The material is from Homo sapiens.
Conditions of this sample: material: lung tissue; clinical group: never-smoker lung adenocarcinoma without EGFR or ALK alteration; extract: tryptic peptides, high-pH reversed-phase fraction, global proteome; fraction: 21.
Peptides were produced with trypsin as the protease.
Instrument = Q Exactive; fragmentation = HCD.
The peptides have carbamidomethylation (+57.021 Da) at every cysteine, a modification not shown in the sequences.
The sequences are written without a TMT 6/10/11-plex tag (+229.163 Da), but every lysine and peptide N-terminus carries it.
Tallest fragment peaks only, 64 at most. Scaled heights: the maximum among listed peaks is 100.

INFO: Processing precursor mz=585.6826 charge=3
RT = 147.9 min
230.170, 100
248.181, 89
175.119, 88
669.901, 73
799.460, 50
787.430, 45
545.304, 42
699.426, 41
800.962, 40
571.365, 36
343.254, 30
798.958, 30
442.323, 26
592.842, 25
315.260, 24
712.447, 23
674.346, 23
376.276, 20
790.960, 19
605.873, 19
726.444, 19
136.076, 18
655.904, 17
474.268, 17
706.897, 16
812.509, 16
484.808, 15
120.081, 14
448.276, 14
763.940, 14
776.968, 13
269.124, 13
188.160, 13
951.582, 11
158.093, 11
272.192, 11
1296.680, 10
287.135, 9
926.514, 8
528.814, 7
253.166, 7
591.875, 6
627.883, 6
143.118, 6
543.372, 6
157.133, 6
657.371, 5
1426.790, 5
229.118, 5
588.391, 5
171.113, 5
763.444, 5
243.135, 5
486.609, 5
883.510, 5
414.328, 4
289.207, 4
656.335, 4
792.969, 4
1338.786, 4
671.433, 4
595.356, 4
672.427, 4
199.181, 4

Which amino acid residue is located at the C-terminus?
Arginine (R).

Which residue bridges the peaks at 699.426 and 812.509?
The gap is 113.083, which matches leucine or isoleucine (L/I), residue mass 113.084.

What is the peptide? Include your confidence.
#1 LVEQLRIEAGIER, very high, 99%

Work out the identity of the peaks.
y1 at 175.12, y4 at 474.27, y5 at 545.30, y6 at 674.35, y7 at 787.43, y9(2+) at 528.81, y10(2+) at 592.84, y12(2+) at 706.90, b1 at 343.25, b2 at 442.32, b3 at 571.37, b4 at 699.43, b5 at 812.51, b6(2+) at 484.81, b8(2+) at 605.87, b10 at 1338.79, b10(2+) at 669.90, b11(2+) at 726.44, b12(2+) at 790.96, y1-17 at 158.09, y2-17 at 287.14, y6-18 at 656.34, y8-17 at 926.51, y11-17 at 1296.68, b6-17 at 951.58, a1 at 315.26, a2 at 414.33, a3 at 543.37, a4 at 671.43, int GI-28 at 143.12, int GI at 171.11, int VE at 229.12, int IE at 243.14, cleaved tag at 230.17